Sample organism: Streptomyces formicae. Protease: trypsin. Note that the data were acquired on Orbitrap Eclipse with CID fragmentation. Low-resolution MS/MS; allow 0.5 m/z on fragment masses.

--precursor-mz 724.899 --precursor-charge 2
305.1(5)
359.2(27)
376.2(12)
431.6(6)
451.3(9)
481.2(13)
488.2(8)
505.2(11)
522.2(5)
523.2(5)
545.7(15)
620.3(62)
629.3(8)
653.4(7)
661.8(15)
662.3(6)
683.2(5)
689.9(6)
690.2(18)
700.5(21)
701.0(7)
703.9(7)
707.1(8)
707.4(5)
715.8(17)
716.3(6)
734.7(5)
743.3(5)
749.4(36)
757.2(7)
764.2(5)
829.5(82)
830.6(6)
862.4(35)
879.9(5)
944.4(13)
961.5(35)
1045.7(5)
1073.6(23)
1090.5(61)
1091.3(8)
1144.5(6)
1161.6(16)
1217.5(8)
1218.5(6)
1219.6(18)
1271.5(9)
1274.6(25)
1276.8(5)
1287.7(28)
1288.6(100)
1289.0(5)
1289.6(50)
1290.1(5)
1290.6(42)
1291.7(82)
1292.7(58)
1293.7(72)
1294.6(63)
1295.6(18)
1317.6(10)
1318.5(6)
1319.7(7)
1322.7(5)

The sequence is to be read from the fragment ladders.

The precursor appears at m/z 724.899 with charge 2+; its neutral mass is 1447.783 Da.

y series, C-terminal end first, starting from the mass of water plus a proton (19.018):
y(n) 359.2: +340.2 = an open gap
y(n) 700.5: +341.3 = an open gap
y(n) 829.5: +129.0 = E
y(n) 944.4: +114.9 = D
y(n) 1073.6: +129.2 = E
Difference between MH+ and the last y ion: 375.2 = A with the terminal +304.21

b ions, from the N-terminus, starting at a proton (1.007):
b1 376.2: +375.2 = A with the terminal +304.21
b2 505.2: +129.0 = E
b3 620.3: +115.1 = D
b4 749.4: +129.1 = E
b5 862.4: +113.0 = L/I
b6 961.5: +99.1 = V
b7 1090.5: +129.0 = E
b8 1161.6: +71.1 = A
b9 1274.6: +113.0 = L/I
Last b ion to whole peptide (MH+, less water): 156.2 = R

matched_peptide = [TMTpro]-AEDELVEALR; calculated_mass = 1447.784 Da. These steps cannot tell L from I.

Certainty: 0.99
Fragment matches: 359.2 y3+ | 700.5 y6+ | 829.5 y7+ | 944.4 y8+ | 1073.6 y9+ | 376.2 b1+ | 505.2 b2+ | 620.3 b3+ | 749.4 b4+ | 862.4 b5+ | 961.5 b6+ | 1090.5 b7+ | 1161.6 b8+ | 1274.6 b9+ | 715.8 prec-H2O++ | 830.6 y7+ 13C | 1091.3 b7+ 13C